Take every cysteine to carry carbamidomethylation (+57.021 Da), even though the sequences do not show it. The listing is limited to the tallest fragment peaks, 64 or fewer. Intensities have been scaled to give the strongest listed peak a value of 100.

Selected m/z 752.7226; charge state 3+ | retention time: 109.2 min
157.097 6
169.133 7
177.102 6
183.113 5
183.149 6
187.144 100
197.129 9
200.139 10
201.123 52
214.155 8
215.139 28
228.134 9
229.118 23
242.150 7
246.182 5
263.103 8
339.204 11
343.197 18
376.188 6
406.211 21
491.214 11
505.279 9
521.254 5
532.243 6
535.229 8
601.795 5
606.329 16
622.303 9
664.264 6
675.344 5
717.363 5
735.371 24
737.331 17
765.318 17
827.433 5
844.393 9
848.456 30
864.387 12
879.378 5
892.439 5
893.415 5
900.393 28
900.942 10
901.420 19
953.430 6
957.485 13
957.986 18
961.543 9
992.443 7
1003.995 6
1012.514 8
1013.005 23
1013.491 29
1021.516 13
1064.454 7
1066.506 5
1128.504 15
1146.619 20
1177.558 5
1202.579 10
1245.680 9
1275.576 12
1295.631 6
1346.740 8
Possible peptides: {"TLQIDDSHTVGQILETVCVK": "99%"}
Mods: only the fixed ones
Elemental formula: C96H162N26O34S
Explained intensity: 60%
Bonds covered: 13 of 19
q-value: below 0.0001
Peak assignments: y2+ at 246.182, y3+ at 406.211, y4+ at 505.279, y5+ at 606.329, y6+ at 735.371, y7+ at 848.456, y8+ at 961.543, y10+ at 1146.619, y11+ at 1245.680, y12+ at 1346.740, y16++ at 900.942, y17++ at 957.485, y18++ at 1021.516, b2+ at 215.139, b3+ at 343.197, b12+ at 1295.631, y6-H2O+ at 717.363, y16-NH3++ at 892.439, y18-H2O++ at 1012.514, y18-NH3++ at 1013.005, b2-H2O+ at 197.129, a2+ at 187.144, int VG at 157.097, int TV-H2O at 183.113, int TV at 201.123, int LQ-CO at 214.155, int ID at 229.118, int LQ at 242.150, y17++ isotope at 957.986

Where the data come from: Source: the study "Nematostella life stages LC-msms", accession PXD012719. Sampled organism(s): Nematostella vectensis. The sample was digested using trypsin. Mass spectrometer Q Exactive, fragmentation HCD.